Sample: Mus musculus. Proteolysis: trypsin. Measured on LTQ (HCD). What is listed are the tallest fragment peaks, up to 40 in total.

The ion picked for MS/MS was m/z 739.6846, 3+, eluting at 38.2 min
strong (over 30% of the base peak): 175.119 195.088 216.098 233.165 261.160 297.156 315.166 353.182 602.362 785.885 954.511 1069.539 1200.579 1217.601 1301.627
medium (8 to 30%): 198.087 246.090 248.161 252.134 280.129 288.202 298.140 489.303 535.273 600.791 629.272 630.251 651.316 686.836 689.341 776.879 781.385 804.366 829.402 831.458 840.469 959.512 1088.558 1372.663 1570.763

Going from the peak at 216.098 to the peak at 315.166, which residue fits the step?
A difference of 99.068 is observed; it matches valine (V), residue mass 99.068.

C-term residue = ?
Arginine, R.

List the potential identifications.
QSVMNSPTATMN(+0.98)NTHSNILR - 95%

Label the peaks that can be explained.
175.119: y1, 198.087: b2-H2O, 216.098: b2, 246.090: int(MN), 288.202: y2, 297.156: b3-H2O, 298.140: b3-NH3, 315.166: b3, 535.273: y9^2+, 600.791: y10^2+, 602.362: y5, 629.272: b6-H2O, 630.251: b6-NH3, 651.316: y11^2+, 686.836: y12^2+, 776.879: y14-H2O^2+, 785.885: y14^2+, 829.402: y15^2+, 840.469: y7, 954.511: y8, 1069.539: y9, 1200.579: y10, 1301.627: y11, 1372.663: y12, 1570.763: y14

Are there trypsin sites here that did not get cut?
No site was missed.

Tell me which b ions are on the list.
b2 and b3.

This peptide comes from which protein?
Glutamate receptor ionotropic, NMDA 2B (Grin2b, Q01097), residues 881 to 900.

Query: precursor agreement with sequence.
theoretical_mz=739.6844; error=+0.3 ppm.